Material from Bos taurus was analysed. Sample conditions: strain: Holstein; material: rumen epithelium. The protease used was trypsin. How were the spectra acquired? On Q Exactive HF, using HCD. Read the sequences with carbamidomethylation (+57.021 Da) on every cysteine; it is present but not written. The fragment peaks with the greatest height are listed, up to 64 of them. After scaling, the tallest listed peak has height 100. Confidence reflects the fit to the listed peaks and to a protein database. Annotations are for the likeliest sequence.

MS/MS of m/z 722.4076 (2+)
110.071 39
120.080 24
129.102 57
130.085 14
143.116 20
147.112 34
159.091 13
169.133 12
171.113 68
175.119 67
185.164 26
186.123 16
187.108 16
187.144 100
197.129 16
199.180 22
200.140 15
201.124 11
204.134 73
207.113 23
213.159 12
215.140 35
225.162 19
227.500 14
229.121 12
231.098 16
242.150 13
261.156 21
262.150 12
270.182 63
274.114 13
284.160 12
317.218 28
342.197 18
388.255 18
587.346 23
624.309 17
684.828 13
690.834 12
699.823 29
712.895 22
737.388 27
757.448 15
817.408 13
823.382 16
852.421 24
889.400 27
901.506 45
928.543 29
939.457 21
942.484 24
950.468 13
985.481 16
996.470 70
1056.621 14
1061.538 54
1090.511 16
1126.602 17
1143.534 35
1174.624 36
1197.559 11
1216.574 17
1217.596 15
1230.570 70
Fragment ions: [(147.112, "y1+ +K"), (261.156, "y2+ +N"), (587.346, "y6+"), (757.448, "y8+ +GL"), (901.506, "y10+ +GS"), (1061.538, "y11+ +C"), (1174.624, "y12+ +I"), (171.113, "b2+ +VA"), (270.182, "b3+ +V"), (129.102, "y1-H2O+"), (130.085, "y1-NH3+"), (143.116, "a2+")]
Proposed peptide: VAVICGSGLGGLVNK
Assignment confidence: confident
Elemental formula: C62H110N18O19S
Monoisotopic mass: 1442.7915 Da
Backbone bonds with an ion: 8 of 14
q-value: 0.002
Measured neutral mass: 1442.801 Da
Specificity: one end was not made by the enzyme
Residues the ladder does not order: V1-A2, G6-S7, G8-L9, G10-V13